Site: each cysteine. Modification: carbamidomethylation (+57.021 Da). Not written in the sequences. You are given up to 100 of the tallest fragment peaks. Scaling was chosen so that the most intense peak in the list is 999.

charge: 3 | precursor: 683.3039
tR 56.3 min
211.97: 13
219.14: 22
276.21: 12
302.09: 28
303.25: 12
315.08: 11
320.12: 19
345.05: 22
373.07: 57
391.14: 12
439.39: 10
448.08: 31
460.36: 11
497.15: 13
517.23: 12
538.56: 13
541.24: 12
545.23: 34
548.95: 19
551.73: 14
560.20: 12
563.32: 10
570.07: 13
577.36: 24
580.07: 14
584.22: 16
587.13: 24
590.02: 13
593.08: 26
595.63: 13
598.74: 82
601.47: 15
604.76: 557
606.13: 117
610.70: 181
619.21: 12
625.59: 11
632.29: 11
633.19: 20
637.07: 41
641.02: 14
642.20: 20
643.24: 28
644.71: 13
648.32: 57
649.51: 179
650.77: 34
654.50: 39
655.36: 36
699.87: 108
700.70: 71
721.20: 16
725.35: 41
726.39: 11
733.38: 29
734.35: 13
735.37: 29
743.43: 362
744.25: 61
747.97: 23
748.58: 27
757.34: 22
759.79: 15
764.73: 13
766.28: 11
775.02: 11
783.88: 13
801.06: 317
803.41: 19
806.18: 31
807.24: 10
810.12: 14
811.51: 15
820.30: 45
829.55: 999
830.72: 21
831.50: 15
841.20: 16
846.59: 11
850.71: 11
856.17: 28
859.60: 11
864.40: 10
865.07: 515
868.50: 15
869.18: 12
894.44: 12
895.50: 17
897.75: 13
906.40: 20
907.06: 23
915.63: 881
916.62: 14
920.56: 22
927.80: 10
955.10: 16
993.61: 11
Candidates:
1. SMTAGDSTSGGSDISRYRAE: near certain
Explained intensity: 72% | Cleavages seen: 7 of 19 | From protein: Cell wall alpha-1,3-glucan synthase ags1 (ags1, Q9USK8) | Measured neutral mass: 2046.890 Da
Peak annotations: b3-H2O 302.09, b4-H2O 373.07, b6-H2O 545.23, y18-H2O+++ or b18-H2O+++ 604.76, y11++ 606.13, y18+++ or b18+++ 610.70, y12++ 649.51, y13++ 699.87, b8-H2O 733.38, b8-H2O iso1 734.35, y14++ 743.43, y15++ 801.06, y16++ 829.55, y17++ 865.07, y18++ or b18++ 915.63

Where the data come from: Source species: Schizosaccharomyces pombe OY26. The sample: strain: oy26; material: whole cell lysate; extract: in-gel digest with GluC. Protease for the digest: Glu-C. Recorded with CID fragmentation (instrument: LTQ Orbitrap Elite). MS2 resolution: low (0.5 m/z tolerance).